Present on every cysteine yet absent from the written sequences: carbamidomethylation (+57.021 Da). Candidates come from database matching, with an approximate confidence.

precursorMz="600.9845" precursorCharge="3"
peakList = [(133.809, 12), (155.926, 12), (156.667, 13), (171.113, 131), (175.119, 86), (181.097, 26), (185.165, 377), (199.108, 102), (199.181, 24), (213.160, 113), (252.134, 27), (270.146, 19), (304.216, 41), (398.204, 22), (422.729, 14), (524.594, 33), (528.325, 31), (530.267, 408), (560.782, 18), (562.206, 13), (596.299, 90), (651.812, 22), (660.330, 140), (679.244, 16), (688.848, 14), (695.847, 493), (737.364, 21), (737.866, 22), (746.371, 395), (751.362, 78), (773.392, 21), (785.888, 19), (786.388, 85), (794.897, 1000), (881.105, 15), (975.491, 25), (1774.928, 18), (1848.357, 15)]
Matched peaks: 794.90 [y(14)++]; 695.85 [y(12)++]; 530.27 [y(14)+++]; 746.37 [y(13)++]; 185.17 [a(2)]; 660.33 [y(11)++]; 171.11 [internal PT-CO]; 213.16 [b(2)]; 199.11 [internal PT]; 596.30 [y(10)++]; 175.12 [y(1)]; 786.39 [y(14)-NH3++]; 252.13 [internal PTA-H2O]; 181.10 [internal PT-H2O]; 737.87 [y(13)-H2O++ isotope]; 398.20 [internal PTAQ]; 651.81 [y(11)-NH3++]; 737.36 [y(13)-H2O++]; 270.15 [internal PTA]; 785.89 [y(14)-H2O++]; 560.78 [y(9)++]
Ranking:
1) VIPTAQATNLTMNRDR - 0.90
Theoretical neutral mass: 1799.9312 Da
Share of listed intensity explained: 90%
Bond coverage: 7 of 15
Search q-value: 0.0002
Source protein: Formate-dependent phosphoribosylglycinamide formyltransferase (purT, Q55336)
Location: 97-112
Observed mass: 1799.932 Da
Residues whose order the peaks leave open: V1-I2, T8-D15

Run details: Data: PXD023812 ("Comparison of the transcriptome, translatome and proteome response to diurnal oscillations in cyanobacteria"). The sample was taken from Synechocystis sp. PCC 6803 substr. GT-I. The protease used was trypsin. The fragmentation method was HCD, and the measurements were made on Q Exactive HF.